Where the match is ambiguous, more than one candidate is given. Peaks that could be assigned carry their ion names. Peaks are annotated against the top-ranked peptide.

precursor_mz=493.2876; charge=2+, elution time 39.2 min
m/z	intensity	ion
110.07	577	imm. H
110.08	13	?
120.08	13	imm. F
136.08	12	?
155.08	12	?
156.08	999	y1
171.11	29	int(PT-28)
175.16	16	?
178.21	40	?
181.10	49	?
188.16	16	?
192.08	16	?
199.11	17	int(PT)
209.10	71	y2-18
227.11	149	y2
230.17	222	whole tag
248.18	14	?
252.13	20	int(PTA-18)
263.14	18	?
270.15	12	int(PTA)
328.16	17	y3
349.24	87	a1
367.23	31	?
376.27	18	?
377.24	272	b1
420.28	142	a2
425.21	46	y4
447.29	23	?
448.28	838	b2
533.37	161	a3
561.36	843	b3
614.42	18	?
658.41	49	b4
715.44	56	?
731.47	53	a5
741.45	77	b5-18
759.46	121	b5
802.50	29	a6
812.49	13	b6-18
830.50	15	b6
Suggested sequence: [+229.1629]-FALPTAH (prob. 0.99)
Explained intensity: 93%
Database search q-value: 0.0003
Protein: NADH-cytochrome b5 reductase 1 (Cyb5r1, Q9DB73)
Residues: 66-72
Protein's organism: Mus musculus
Cleavage: one end was not made by the enzyme

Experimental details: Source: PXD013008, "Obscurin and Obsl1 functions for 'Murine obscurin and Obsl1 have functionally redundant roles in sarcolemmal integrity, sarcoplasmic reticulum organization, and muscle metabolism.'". The sample analysed here came from Mus musculus. The enzyme used for digestion was trypsin. Which instrument and fragmentation? LTQ Orbitrap Elite and HCD.